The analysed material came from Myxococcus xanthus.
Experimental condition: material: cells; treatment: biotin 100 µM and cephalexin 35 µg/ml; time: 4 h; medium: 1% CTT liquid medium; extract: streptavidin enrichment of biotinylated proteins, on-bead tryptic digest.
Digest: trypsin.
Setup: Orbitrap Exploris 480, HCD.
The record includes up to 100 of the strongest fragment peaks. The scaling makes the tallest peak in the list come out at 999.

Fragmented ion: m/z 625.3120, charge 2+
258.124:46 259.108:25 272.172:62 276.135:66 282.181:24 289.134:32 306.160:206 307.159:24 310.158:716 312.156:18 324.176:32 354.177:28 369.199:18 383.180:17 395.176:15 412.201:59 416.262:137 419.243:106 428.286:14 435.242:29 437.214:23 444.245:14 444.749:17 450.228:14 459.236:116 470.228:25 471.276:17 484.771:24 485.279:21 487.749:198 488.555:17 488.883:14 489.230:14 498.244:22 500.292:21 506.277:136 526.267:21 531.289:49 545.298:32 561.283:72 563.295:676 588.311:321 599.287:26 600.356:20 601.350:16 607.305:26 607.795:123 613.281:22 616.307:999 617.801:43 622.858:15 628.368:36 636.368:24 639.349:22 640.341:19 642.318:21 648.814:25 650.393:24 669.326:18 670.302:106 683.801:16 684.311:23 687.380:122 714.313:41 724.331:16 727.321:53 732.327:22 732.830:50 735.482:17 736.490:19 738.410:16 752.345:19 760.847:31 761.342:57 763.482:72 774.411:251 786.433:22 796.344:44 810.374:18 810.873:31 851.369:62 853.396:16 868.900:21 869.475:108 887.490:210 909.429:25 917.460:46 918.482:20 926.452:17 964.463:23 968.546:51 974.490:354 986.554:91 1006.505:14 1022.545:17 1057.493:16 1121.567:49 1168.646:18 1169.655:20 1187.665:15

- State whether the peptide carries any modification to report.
  Affirmative: biotinylation on K4.

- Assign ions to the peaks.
  306.160 y2 +MR, 419.243 y3 +I, 506.277 y4 +S, 563.295 y5 +G, 459.236 y6 2+ +K[Biotin], 974.490 y7 +G, 487.749 y7 2+, 1121.567 y8 +F, 561.283 y8 2+, 276.135 b2 +QF, 289.134 y2-NH3, 450.228 y6-H2O 2+, 258.124 b2-H2O, 259.108 b2-NH3, 670.302 b4-NH3, 727.321 b5-NH3, 926.452 b7-H2O, 1057.493 b8-H2O, 616.307 p-H2O 2+, 412.201 GK[Biotin] internal

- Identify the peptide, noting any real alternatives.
  - QFGK[Biotin]GSIMR (90%)